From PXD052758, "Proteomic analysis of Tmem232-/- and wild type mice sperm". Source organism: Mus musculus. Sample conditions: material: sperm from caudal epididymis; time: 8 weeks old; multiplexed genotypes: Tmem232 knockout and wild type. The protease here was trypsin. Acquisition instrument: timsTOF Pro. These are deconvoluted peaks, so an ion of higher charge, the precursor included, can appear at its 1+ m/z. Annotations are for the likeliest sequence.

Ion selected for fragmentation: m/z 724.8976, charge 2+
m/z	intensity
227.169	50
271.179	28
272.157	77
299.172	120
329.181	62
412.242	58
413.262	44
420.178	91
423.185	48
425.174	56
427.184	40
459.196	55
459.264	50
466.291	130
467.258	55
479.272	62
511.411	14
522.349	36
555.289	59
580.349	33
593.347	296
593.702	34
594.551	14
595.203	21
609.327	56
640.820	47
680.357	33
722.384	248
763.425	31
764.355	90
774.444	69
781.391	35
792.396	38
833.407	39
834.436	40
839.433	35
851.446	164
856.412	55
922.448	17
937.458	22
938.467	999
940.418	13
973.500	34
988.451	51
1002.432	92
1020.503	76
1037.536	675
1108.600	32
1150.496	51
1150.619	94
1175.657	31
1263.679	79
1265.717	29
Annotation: 593.347 (y5) | 722.384 (y6 +E) | 851.446 (y7 +E) | 938.467 (y8 +S) | 1037.536 (y9 +V) | 1150.619 (y10 +L) | 299.172 (b3 +GQL) | 479.272 (y4-NH3) | 1020.503 (y9-NH3) | 580.349 (b6-H2O) | 271.179 (a3)
Potential peptides: {"GQLLVSEEPLHAR": 0.99}
Mods: none
Explained intensity: 58%
Source protein: Chondroitin sulfate proteoglycan 4 (Cspg4, Q8VHY0)
Location: 1763-1775
Taxon: Mus musculus